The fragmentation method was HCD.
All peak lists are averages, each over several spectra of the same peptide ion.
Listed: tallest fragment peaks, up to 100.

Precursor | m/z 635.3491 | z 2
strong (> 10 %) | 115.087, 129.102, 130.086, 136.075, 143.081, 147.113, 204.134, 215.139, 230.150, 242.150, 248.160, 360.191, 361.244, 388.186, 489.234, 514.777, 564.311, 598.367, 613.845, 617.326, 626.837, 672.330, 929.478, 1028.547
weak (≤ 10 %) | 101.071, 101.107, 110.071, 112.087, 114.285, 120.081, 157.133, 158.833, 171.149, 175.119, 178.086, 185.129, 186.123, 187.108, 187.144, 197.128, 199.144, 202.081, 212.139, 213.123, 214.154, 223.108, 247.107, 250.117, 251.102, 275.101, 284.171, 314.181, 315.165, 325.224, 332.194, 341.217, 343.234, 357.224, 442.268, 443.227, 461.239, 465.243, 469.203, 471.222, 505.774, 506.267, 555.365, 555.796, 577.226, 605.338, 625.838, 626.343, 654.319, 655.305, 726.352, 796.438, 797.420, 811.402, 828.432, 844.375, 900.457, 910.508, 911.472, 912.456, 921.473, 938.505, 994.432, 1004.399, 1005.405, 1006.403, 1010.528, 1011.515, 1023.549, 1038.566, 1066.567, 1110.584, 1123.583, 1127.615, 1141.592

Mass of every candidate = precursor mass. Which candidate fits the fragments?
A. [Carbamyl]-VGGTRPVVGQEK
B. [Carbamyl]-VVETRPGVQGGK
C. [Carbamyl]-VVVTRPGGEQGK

C; [Carbamyl]-VVVTRPGGEQGK.

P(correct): 0.99
Peak assignments:
147.113 → y1
204.134 → y2
332.194 → y3
461.239 → y4
672.330 → y7
828.432 → y8
929.478 → y9
465.243 → y9++
1028.547 → y10
514.777 → y10++
1127.615 → y11
564.311 → y11++
143.081 → b1
242.150 → b2
341.217 → b3
442.268 → b4
598.367 → b5
938.505 → b9
1066.567 → b10
1123.583 → b11
129.102 → y1-H2O
130.086 → y1-NH3
186.123 → y2-H2O
187.108 → y2-NH3
314.181 → y3-H2O
315.165 → y3-NH3
443.227 → y4-H2O
654.319 → y7-H2O
655.305 → y7-NH3
811.402 → y8-NH3
911.472 → y9-H2O
912.456 → y9-NH3
1010.528 → y10-H2O
1011.515 → y10-NH3
505.774 → y10-H2O++
506.267 → y10-NH3++
1110.584 → y11-NH3
555.796 → y11-NH3++
921.473 → b9-NH3
115.087 → a1
214.154 → a2
910.508 → a9
1038.566 → a10
626.343 → parent-H2O++
626.837 → parent-NH3++
171.149 → int(VV-CO)
199.144 → int(VV)
357.224 → int(VTR)
469.203 → int(PGGEQ)
101.071 → imm(Q)
101.107 → imm(K)
112.087 → imm(R-NH3)